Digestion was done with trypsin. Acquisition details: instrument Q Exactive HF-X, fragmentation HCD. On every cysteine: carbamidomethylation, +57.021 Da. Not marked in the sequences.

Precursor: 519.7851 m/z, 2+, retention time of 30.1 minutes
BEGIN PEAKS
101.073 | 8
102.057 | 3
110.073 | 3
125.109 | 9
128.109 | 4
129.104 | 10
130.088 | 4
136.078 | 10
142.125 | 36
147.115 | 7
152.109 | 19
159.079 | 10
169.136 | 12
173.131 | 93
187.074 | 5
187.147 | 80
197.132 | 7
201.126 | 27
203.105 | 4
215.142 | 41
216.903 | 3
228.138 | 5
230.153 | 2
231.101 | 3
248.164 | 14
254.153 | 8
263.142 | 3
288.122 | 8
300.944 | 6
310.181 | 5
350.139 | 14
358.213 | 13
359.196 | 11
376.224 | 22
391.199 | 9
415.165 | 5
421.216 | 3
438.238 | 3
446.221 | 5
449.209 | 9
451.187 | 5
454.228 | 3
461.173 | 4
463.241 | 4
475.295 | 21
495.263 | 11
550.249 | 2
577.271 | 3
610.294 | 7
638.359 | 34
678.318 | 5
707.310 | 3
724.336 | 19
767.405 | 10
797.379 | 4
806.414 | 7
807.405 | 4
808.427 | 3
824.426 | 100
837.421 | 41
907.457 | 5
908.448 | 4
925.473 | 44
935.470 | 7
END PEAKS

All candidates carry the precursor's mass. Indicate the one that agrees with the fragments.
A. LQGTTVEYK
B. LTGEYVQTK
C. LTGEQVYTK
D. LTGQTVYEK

B, sequence LTGEYVQTK. b and y ions matched in the spectrum: 4 for A, 10 for B, 8 for C and 6 for D.

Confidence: 99%
Ion assignments: {"101.073": "imm(Q)", "102.057": "imm(E)", "129.104": "y1-H2O", "130.088": "y1-NH3", "136.078": "imm(Y)", "147.115": "y1", "159.079": "int TG", "187.074": "int GE", "187.147": "a2", "197.132": "b2-H2O", "215.142": "b2", "228.138": "int VQ", "230.153": "y2-H2O", "248.164": "y2", "254.153": "b3-H2O", "263.142": "int YV", "288.122": "int TGE", "350.139": "int GEY", "358.213": "y3-H2O", "359.196": "y3-NH3", "376.224": "y3", "449.209": "int GEYV", "451.187": "int TGEY", "463.241": "y8++", "475.295": "y4", "638.359": "y5", "767.405": "y6", "806.414": "y7-H2O", "807.405": "y7-NH3", "824.426": "y7", "907.457": "y8-H2O", "908.448": "y8-NH3", "925.473": "y8"}
Apparently also in the isolation window: TVINDGQYK (2+), giving b2 201.126, y2 310.181, y3 438.238, y4 495.263, y5 610.294, y6 724.336, y7 837.421